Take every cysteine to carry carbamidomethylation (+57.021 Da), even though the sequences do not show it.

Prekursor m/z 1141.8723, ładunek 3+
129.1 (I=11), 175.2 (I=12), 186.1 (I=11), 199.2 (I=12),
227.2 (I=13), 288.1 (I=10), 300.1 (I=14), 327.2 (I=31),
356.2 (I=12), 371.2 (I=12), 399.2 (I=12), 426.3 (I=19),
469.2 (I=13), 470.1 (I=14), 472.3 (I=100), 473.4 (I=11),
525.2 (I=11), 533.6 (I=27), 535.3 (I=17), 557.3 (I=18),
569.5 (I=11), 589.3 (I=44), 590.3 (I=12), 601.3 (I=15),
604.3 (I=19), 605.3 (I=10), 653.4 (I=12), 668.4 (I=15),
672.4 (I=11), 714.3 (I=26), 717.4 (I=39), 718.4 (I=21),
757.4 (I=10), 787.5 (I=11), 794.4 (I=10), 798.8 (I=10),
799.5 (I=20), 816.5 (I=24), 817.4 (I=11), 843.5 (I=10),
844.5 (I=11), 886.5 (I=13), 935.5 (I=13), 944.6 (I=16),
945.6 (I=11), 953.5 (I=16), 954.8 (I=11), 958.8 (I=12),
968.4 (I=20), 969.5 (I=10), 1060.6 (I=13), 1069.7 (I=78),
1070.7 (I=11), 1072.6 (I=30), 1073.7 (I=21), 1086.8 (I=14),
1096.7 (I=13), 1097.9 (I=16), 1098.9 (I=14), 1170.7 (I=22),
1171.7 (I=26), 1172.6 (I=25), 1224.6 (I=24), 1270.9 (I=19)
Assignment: ASETVSEAS(+79.97)PGSTASQTGVPTQVVQQVQGTQQR
Match confidence: 35%
Not ruled out: ASET(+79.97)VSEASPGSTASQTGVPTQVVQQVQGTQQR (prob. 30%); ASETVS(+79.97)EASPGSTASQTGVPTQVVQQVQGTQQR (prob. 10%); AS(+79.97)ETVSEASPGSTASQTGVPTQVVQQVQGTQQR (prob. 10%); anything else (prob. 15%)
Neutral mass: 3422.595 Da
Explained peaks (first sequence):
175.2: y1 +R
589.3: y5
717.4: y6 +Q
816.5: y7 +V
944.6: y8 +Q
1072.6: y9 +Q
1171.7: y10 +V
1270.9: y11 +V
288.1: b3 +ASE
371.2: b4-18
557.3: b6-18
757.4: b8-18
787.5: b17-98^2
590.3: y5 isotope
718.4: y6 isotope
817.4: y7 isotope
945.6: y8 isotope
1073.7: y9 isotope

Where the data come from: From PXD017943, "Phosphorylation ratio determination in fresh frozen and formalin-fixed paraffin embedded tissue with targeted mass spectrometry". Sample: Homo sapiens. Sample conditions: material: fresh frozen brain tissue; clinical group: glioblastoma multiforme. Run on Orbitrap Fusion Lumos. Fragment m/z values are accurate only to about 0.5.